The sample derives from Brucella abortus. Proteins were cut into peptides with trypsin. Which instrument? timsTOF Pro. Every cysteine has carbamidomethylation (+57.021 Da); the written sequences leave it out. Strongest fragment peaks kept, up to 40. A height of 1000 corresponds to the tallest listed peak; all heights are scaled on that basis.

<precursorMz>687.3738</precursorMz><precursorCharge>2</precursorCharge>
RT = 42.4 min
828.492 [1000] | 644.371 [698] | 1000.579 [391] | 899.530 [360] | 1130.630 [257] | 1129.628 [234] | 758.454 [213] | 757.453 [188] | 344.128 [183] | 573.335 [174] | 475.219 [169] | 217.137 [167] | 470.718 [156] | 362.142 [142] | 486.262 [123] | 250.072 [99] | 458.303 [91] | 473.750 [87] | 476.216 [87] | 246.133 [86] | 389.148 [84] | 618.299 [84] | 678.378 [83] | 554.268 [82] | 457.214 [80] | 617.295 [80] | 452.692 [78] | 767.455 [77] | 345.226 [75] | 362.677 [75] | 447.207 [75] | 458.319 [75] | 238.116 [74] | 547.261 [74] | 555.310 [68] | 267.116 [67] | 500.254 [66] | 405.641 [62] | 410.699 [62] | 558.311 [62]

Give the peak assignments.
y8	828.49
y6	644.37
y10	1000.58
y9	899.53
y11 13C	1130.63
y11	1129.63
y7	757.45
y5	573.34
b4	475.22
a2	217.14
y4	458.30
parent-H2O^2	678.38
b4-H2O	457.21
b6	617.30
y3	345.23

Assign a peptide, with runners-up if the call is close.
1. LMETAALADLVAR 99%

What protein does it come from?
DNA repair protein RadA (radA, Q2YMH5), residues 446 to 458.

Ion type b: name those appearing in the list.
b4 and b6.